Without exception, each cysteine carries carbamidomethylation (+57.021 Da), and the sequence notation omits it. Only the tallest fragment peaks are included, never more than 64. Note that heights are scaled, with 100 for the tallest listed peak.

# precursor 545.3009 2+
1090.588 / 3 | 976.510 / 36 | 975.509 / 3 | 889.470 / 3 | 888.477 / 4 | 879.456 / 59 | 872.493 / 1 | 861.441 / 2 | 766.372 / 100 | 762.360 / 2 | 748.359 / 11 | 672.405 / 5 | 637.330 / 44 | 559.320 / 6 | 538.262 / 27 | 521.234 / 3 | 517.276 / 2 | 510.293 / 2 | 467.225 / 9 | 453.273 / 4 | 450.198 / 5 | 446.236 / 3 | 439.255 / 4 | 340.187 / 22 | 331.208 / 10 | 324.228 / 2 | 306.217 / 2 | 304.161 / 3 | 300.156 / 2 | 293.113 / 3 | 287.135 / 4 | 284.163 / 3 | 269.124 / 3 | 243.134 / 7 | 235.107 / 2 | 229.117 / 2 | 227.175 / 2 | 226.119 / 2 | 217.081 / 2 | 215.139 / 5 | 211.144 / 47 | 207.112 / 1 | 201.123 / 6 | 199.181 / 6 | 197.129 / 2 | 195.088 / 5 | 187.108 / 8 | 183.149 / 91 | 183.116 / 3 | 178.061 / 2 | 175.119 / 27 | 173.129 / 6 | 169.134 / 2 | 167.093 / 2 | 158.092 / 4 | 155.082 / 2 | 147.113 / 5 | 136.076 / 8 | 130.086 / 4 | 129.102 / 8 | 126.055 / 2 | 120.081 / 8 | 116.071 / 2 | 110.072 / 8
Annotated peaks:
m/z 175.119: y1
m/z 304.161: y2
m/z 467.225: y3
m/z 538.262: y4
m/z 637.330: y5
m/z 766.372: y6
m/z 879.456: y7
m/z 976.510: y8
m/z 211.144: b2
m/z 324.228: b3
m/z 453.273: b4
m/z 158.092: y1-NH3
m/z 287.135: y2-NH3
m/z 450.198: y3-NH3
m/z 521.234: y4-NH3
m/z 748.359: y6-H2O
m/z 861.441: y7-H2O
m/z 306.217: b3-H2O
m/z 183.149: a2
m/z 201.123: int(EV-CO)
m/z 207.112: int(AY-CO)
m/z 215.139: int(IE-CO)
m/z 229.117: int(EV)
m/z 235.107: int(AY)
m/z 243.134: int(IE)
m/z 293.113: int(YE)
m/z 300.156: int(EVA)
m/z 340.187: int(PIE)
m/z 439.255: int(PIEV)
m/z 510.293: int(PIEVA)
m/z 136.076: imm(Y)
Best hit: LPIEVAYER (confidence 0.50); IPIEVAYER (confidence 0.50)
The I/L forms fit the peaks equally well.

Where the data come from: Species in the dataset: Spodoptera frugiperda and Trichoplusia ni. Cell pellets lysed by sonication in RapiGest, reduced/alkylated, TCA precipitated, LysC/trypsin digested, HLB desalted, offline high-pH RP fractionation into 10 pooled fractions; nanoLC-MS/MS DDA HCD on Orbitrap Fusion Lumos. Recorded for this sample: strain: Sf21; material: cells; extract: tryptic peptides, high pH reversed-phase prefractionated; method: MaxQuant Andromeda peak list, HCD FTMS. The proteins were cleaved with trypsin. Fragments with a clear isotope pattern were recalculated as singly charged ions.